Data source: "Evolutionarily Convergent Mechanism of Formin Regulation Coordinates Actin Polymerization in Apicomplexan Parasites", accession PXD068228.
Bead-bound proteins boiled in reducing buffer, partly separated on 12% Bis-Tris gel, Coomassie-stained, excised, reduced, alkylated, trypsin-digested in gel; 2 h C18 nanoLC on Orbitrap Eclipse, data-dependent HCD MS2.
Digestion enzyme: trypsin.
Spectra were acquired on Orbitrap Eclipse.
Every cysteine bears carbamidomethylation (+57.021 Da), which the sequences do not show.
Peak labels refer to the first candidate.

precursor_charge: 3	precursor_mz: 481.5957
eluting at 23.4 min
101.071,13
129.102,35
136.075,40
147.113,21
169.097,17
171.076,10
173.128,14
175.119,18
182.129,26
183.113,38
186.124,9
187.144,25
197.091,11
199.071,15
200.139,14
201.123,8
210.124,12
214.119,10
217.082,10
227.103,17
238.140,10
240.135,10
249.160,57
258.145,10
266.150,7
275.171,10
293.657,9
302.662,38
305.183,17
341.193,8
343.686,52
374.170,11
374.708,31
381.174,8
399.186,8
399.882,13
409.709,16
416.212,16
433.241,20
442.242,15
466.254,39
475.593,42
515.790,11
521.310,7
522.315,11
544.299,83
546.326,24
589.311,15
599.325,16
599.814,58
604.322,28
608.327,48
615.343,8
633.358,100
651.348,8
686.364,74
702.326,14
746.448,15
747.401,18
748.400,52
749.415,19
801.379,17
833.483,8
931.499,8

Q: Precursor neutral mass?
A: 1441.765 Da, obtained as 3 × (m/z − 1.00728).

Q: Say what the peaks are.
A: 175.119 -> y1, 238.140 -> y4++, 604.322 -> y5, 302.662 -> y5++, 409.709 -> y7++, 931.499 -> y8, 466.254 -> y8++, 515.790 -> y9++, 544.299 -> y10++, 608.327 -> y11++, 293.657 -> y5-H2O++, 702.326 -> y6-NH3, 801.379 -> y7-NH3, 599.325 -> y11-H2O++, 599.814 -> y11-NH3++, 210.124 -> b2-H2O, 101.071 -> a1, 200.139 -> a2, 475.593 -> precursor-H2O+++

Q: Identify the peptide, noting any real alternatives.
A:
* QVQGVIVDESGRR (confidence 0.99)

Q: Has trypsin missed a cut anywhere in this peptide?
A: The missed-cleavage count is 1, with no cut after R12.

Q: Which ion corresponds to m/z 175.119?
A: m/z 175.119: y1, the last residue (R), charge 1+.

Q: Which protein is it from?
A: Serine aminopeptidase S33 domain-containing protein (TGME49_286580, S8F5C0), residues 849 to 861.